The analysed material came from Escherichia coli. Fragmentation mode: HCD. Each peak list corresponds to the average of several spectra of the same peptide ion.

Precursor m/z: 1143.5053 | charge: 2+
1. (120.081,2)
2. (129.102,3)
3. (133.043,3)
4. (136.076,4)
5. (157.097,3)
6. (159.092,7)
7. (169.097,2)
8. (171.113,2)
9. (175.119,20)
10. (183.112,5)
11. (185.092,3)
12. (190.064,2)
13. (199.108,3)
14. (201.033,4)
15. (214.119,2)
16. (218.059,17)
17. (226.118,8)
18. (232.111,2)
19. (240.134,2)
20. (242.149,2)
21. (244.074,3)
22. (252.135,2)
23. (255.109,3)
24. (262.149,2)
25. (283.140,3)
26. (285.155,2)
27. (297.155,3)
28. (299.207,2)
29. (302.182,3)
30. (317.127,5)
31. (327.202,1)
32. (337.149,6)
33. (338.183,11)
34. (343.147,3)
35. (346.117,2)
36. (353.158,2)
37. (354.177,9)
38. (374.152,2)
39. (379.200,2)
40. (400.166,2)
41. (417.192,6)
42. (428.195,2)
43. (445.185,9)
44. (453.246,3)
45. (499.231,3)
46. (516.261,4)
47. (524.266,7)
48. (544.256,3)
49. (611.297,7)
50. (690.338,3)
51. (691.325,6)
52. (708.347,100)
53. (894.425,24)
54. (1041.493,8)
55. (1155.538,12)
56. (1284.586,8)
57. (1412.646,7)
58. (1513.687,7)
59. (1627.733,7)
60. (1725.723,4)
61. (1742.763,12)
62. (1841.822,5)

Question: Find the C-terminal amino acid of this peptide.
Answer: Residue: arginine (R).

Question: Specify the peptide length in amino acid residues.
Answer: 19 residues in total.

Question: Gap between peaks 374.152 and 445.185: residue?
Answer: They sit 71.033 apart, and that matches alanine (A) (residue mass 71.037).

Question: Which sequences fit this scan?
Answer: GC[Carbamidomethyl]VGAVDNTQENFWPSWYR (confidence 99%)

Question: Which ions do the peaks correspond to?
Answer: 120.081 = Imm-F | 129.102 = internal-VG-CO | 133.043 = Imm-C(cam) | 136.076 = Imm-Y | 157.097 = internal-VG | 159.092 = Imm-W | 171.113 = internal-AV | 175.119 = y1 | 185.092 = internal-PS | 190.064 = a2 | 218.059 = b2 | 317.127 = b3 | 327.202 = internal-VGAV | 338.183 = y2 | 374.152 = b4 | 417.192 = a5 | 445.185 = b5 | 516.261 = a6 | 524.266 = y3 | 544.256 = b6 | 611.297 = y4 | 690.338 = y5-H2O | 691.325 = y5-NH3 | 708.347 = y5 | 894.425 = y6 | 1041.493 = y7 | 1155.538 = y8 | 1284.586 = y9 | 1412.646 = y10 | 1513.687 = y11 | 1627.733 = y12 | 1725.723 = y13-NH3 | 1742.763 = y13 | 1841.822 = y14

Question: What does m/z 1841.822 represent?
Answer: The peak at m/z 1841.822 is assigned to y14, which represents the last 14 residues (VDNTQENFWPSWYR), charge 1+.

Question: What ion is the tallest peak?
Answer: That's y5 at m/z 708.347, in other words the last 5 residues (PSWYR), charge 1+.